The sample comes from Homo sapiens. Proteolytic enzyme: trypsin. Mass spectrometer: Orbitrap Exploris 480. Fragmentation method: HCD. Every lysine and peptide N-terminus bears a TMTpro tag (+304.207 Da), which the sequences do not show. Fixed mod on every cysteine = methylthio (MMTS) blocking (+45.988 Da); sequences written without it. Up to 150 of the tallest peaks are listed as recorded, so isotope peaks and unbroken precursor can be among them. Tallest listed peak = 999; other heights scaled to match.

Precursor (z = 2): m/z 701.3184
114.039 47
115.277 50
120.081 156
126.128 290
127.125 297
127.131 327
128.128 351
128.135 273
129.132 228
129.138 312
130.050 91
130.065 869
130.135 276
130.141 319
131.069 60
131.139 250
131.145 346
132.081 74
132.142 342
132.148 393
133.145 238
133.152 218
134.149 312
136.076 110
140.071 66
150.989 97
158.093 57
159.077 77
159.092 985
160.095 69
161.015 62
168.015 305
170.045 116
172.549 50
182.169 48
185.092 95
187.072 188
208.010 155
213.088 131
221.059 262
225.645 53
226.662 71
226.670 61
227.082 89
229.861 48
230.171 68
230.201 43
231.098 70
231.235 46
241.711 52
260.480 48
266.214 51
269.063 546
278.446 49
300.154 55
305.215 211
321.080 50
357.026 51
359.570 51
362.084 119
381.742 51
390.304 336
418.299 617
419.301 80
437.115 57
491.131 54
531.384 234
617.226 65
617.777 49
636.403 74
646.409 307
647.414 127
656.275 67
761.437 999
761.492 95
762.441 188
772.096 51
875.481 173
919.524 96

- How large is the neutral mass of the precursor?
  1400.622 Da, calculated as (m/z − 1.00728) × 2.

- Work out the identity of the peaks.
  126.128 (reporter ion); 127.125 (reporter ion); 127.131 (reporter ion); 128.128 (reporter ion); 128.135 (reporter ion); 129.132 (reporter ion); 129.138 (reporter ion); 130.135 (reporter ion); 130.141 (reporter ion); 131.139 (reporter ion); 131.145 (reporter ion); 132.142 (reporter ion); 132.148 (reporter ion); 133.145 (reporter ion); 133.152 (reporter ion); 134.149 (reporter ion); 159.077 (int. GE-CO); 159.092 (W immonium); 160.095 (W immonium+i); 168.015 (y1); 187.072 (int. GE); 213.088 (int. ET-H2O); 231.098 (int. ET); 269.063 (y2); 305.215 (tag ion); 390.304 (a1); 418.299 (b1); 419.301 (b1+i); 437.115 (y4-H2O); 531.384 (b2); 646.409 (b3); 647.414 (b3+i); 761.437 (b4); 762.441 (b4+i)

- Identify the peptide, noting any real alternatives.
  {"ILDDWGETC": "99%"}